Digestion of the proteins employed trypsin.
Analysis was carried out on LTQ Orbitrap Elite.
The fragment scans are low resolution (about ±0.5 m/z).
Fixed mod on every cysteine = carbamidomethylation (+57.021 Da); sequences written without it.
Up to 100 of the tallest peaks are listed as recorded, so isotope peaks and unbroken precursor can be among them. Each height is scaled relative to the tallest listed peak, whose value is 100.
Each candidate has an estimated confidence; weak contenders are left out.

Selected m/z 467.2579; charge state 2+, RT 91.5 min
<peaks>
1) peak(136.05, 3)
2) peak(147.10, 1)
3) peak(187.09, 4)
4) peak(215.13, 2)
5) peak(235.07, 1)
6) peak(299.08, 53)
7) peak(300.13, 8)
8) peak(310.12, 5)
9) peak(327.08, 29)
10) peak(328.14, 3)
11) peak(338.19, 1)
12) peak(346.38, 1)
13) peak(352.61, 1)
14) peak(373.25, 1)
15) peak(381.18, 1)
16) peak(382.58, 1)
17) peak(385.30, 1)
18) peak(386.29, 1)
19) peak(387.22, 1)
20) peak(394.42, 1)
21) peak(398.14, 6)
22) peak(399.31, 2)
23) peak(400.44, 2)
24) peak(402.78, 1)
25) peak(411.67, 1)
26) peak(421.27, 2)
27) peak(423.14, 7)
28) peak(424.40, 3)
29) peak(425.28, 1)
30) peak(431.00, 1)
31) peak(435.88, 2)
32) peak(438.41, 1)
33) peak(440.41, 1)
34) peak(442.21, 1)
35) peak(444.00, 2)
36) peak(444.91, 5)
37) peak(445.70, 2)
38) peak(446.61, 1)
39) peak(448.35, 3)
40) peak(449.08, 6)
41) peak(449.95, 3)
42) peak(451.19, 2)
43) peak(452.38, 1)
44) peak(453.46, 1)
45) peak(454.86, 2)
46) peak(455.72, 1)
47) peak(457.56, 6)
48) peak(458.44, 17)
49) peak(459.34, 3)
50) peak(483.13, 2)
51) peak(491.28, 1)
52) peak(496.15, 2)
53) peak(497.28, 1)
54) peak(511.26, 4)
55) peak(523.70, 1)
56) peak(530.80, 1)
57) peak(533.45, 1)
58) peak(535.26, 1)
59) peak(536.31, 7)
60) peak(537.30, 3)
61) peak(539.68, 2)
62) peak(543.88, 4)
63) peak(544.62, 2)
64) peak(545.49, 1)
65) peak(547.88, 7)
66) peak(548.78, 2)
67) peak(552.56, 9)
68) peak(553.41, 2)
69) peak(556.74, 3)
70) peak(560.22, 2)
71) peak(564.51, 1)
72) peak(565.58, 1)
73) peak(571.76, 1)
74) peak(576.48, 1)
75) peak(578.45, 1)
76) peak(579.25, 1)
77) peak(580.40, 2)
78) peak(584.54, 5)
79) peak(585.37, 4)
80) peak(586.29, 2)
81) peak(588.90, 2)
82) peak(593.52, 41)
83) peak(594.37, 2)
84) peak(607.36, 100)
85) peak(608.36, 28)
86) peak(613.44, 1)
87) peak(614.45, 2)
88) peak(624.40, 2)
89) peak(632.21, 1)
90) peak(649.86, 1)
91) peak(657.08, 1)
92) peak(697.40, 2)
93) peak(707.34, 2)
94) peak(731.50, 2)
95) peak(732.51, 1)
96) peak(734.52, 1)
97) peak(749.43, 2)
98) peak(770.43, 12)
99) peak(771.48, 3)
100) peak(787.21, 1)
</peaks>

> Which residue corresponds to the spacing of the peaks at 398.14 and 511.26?
Difference 113.12, in line with leucine or isoleucine (L/I) (residue mass 113.08).

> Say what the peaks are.
299.08 a2+ | 310.12 y2+ | 327.08 b2+ | 398.14 b3+ | 399.31 b3+ isotope | 423.14 y3+ | 458.44 precursor-H2O++ | 511.26 b4+ | 536.31 y4+ | 537.30 y4+ isotope | 607.36 y5+ | 608.36 y5+ isotope | 770.43 y6+ | 771.48 y6+ isotope

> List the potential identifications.
YYAIIYK
Certainty: almost certain

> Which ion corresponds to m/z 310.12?
m/z 310.12 is labelled y2+, which refers to the last 2 residues (YK), charge 1+.